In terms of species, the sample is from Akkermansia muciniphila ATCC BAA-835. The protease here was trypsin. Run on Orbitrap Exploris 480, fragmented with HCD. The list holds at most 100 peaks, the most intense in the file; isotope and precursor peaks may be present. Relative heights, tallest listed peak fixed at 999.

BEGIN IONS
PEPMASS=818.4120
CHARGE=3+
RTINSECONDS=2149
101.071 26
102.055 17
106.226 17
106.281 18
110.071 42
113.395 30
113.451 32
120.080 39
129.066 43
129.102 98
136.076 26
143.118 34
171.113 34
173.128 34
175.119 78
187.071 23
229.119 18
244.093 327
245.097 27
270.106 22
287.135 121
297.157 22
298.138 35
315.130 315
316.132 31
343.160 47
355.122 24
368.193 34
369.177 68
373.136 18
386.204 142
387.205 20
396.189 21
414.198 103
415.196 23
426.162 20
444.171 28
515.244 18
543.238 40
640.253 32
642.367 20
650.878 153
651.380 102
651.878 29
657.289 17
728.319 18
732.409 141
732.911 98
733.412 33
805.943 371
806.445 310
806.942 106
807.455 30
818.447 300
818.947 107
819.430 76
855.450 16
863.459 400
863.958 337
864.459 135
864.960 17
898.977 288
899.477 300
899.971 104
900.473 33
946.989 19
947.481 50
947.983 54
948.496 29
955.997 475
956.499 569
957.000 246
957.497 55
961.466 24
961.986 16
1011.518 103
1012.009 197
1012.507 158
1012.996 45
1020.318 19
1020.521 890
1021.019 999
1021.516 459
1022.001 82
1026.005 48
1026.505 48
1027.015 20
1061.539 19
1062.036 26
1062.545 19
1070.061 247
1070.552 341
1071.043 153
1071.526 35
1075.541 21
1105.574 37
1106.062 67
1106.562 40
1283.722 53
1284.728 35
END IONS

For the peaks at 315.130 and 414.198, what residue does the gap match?
For a gap of 99.068, the match is valine (V), with residue mass 99.068.

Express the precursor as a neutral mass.
Result 2452.214 Da; calc: (m/z − 1.00728) × 3.

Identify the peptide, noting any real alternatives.
AGDAVENADFYPSVVFRNNIVR - very strong, 99%

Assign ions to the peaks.
a2 101.071
imm E 102.055
imm F 120.080
b2 129.066
imm Y 136.076
AV-CO internal 143.118
AV internal 171.113
y1 175.119
DA internal 187.071
VE internal 229.119
b3 244.093
b3 13C 245.097
a4 287.135
b4 315.130
b4 13C 316.132
VEN internal 343.160
a5 386.204
a5 13C 387.205
b5-H2O 396.189
b5 414.198
DFY internal 426.162
a6 515.244
b6 543.238
b7-NH3 640.253
y11-NH3²⁺ 642.367
y11²⁺ 650.878
y11²⁺ 13C 651.380
y11²⁺ 13C2 651.878
b7 657.289
b8 728.319
y12²⁺ 732.409
y12²⁺ 13C 732.911
y12²⁺ 13C2 733.412
y13²⁺ 805.943
y13²⁺ 13C 806.445
y13²⁺ 13C2 806.942
y14²⁺ 863.459
y14²⁺ 13C 863.958
y14²⁺ 13C2 864.459
y14²⁺ 13C3 864.960
y15²⁺ 898.977
y15²⁺ 13C 899.477
y15²⁺ 13C2 899.971
y15²⁺ 13C3 900.473
y16-H2O²⁺ 946.989
y16-NH3²⁺ 947.481
y16-NH3²⁺ 13C 947.983
y16²⁺ 955.997
y16²⁺ 13C 956.499
y16²⁺ 13C2 957.000
y16²⁺ 13C3 957.497
y17-H2O²⁺ 1011.518
y17-NH3²⁺ 1012.009
y17-NH3²⁺ 13C 1012.507
y17²⁺ 1020.521
y17²⁺ 13C 1021.019
y17²⁺ 13C2 1021.516
y18-NH3²⁺ 1061.539
y18-NH3²⁺ 13C 1062.036
y18-NH3²⁺ 13C2 1062.545
y18²⁺ 1070.061
y19²⁺ 1105.574
y11-NH3 1283.722
y11-NH3 13C 1284.728

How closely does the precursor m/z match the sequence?
Since the calculated m/z is 818.4118, the error works out to +0.3 ppm.

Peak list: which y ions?
y1, y11, y12, y13, y14, y15, y16, y17, y18 and y19.